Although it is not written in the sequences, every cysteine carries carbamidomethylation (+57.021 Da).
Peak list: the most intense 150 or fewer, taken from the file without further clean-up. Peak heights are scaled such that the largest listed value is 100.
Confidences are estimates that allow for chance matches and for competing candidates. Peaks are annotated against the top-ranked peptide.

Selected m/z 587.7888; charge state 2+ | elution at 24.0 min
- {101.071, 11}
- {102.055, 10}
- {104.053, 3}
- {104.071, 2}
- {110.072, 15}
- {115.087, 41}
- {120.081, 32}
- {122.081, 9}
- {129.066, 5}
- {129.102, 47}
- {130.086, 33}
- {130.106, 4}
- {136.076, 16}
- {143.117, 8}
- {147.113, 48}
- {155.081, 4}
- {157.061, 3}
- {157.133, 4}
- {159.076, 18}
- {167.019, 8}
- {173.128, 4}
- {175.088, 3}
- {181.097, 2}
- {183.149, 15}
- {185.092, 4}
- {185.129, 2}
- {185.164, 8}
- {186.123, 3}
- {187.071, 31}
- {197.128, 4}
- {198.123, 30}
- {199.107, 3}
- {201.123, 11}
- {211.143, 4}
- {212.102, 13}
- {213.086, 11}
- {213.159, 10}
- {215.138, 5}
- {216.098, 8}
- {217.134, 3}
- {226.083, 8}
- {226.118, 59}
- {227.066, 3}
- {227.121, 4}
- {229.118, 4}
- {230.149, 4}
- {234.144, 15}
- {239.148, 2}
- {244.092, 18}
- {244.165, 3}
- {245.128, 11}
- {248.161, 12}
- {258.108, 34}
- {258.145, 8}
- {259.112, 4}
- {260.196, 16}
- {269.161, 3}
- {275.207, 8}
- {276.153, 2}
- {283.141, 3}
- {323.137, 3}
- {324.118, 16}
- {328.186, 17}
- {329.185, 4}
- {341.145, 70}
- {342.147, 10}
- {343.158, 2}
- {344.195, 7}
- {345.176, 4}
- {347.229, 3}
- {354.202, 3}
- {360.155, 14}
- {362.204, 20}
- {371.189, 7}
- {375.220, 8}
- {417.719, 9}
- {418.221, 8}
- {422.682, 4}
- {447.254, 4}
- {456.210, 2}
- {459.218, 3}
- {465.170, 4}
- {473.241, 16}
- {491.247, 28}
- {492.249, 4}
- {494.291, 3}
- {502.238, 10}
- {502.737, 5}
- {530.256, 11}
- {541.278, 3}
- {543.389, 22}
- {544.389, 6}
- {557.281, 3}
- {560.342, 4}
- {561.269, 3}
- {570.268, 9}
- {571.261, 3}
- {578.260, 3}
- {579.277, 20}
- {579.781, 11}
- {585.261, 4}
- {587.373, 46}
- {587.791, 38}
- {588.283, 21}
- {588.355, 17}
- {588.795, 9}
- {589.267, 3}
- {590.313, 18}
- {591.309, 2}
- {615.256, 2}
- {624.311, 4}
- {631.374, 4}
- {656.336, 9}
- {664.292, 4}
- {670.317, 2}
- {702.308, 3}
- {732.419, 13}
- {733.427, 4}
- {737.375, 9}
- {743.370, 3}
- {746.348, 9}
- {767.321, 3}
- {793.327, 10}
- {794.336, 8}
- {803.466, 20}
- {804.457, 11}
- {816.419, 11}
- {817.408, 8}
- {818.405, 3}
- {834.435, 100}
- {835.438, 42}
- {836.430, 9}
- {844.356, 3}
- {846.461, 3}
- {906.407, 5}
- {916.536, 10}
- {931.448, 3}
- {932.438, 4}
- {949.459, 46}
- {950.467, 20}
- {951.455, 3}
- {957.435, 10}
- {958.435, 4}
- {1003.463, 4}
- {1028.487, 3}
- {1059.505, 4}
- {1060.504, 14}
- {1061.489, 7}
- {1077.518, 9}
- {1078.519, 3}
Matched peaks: y7 (834.435); b3 (341.145); b2 (226.118); y1 (147.113); y1-H2O (129.102); y8 (949.459); y7 isotope (835.438); parent 2+ (587.791); y1-NH3 (130.086); immonium F (120.081); a2 (198.123); y4 (491.247); y3 (362.204); y8 isotope (950.467); parent-NH3 2+ (579.277); internal QD (244.092); y5 (590.313); y4-H2O (473.241); b3-NH3 (324.118); internal DPF (360.155); y9-NH3 (1060.504); y2 (248.161); internal PF (245.128); internal DP (213.086); internal VE-CO (201.123); parent-NH3 2+ isotope (579.781); y9-H2O 2+ (530.256); immonium Q (101.071); y7-H2O (816.419); b3 isotope (342.147); immonium E (102.055); y9 (1077.518); y6 (737.375); y7 2+ (417.719); y7-NH3 (817.408); internal NT (216.098); y7 2+ isotope (418.221); y3-H2O (344.195); y9-H2O (1059.505); y2-H2O (230.149); internal VE (229.118); y1-H2O isotope (130.106); y8-NH3 (932.438); b2 isotope (227.121); y3-NH3 (345.176); b5 (585.261); internal DP-CO (185.092); y4 isotope (492.249); y8-H2O (931.448); y9 isotope (1078.519); y7-NH3 isotope (818.405); internal PF-CO (217.134); b3-H2O (323.137); internal VEN (343.158)
Likeliest peptide: PQDPFVENTK, firm, 99%
Mods: none; Molecular formula: C52H79N13O18; Theoretical neutral mass: 1173.5666 Da; Cleavages seen: 9 of 9; Observed mass: 1173.563 Da; Order not shown by the fragments: none

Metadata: This one is from Homo sapiens. Sample conditions: method: Q Exactive, LC-MS/MS. The technique used to fragment the peptides was HCD.